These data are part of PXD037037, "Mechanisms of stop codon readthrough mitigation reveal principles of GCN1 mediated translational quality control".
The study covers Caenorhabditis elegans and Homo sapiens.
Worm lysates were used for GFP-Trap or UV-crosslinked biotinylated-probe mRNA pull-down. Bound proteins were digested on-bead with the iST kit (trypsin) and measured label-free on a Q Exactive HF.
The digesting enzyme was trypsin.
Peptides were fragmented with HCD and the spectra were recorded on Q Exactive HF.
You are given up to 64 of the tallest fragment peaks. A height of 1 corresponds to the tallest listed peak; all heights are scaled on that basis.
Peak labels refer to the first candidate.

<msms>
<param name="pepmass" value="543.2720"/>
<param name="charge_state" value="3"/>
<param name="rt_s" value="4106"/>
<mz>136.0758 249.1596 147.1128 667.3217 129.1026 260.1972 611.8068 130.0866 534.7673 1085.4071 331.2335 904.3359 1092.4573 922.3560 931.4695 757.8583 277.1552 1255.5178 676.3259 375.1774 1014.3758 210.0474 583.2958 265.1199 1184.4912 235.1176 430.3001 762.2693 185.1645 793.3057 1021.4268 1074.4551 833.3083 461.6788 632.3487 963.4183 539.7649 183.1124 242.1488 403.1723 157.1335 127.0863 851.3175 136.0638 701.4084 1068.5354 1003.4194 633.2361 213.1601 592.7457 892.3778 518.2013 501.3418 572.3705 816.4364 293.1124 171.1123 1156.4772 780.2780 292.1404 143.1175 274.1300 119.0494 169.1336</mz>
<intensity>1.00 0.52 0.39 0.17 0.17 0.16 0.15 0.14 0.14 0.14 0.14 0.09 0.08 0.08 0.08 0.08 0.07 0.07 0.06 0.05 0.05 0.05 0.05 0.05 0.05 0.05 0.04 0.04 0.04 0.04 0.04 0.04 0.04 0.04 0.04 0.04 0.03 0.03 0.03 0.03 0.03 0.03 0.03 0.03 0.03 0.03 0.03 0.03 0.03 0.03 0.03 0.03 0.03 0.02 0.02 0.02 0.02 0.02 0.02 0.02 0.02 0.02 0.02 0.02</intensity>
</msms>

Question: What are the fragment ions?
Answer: 147.1128 (y(1) +K), 260.1972 (y(2) +I), 331.2335 (y(3) +A), 430.3001 (y(4) +V), 501.3418 (y(5) +A), 572.3705 (y(6) +A), 701.4084 (y(7) +E), 816.4364 (y(8) +D), 931.4695 (y(9) +D), 1068.5354 (y(10) +H), 534.7673 (y(10)++), 583.2958 (y(11)++ +P), 611.8068 (y(12)++ +G), 676.3259 (y(13)++ +E), 757.8583 (y(14)++ +Y), 277.1552 (b(2) +LY), 129.1026 (y(1)-H2O), 130.0866 (y(1)-NH3), 667.3217 (y(13)-H2O++), 249.1596 (a(2)), 143.1175 (int AV-CO), 171.1123 (int AV), 235.1176 (int PH), 242.1488 (int AAV), 265.1199 (int YE-CO), 292.1404 (int GPH), 293.1124 (int YE), 136.0758 (imm(Y))

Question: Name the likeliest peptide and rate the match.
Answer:
* LYEGPHDDEAAVAIK [almost certain, 99%]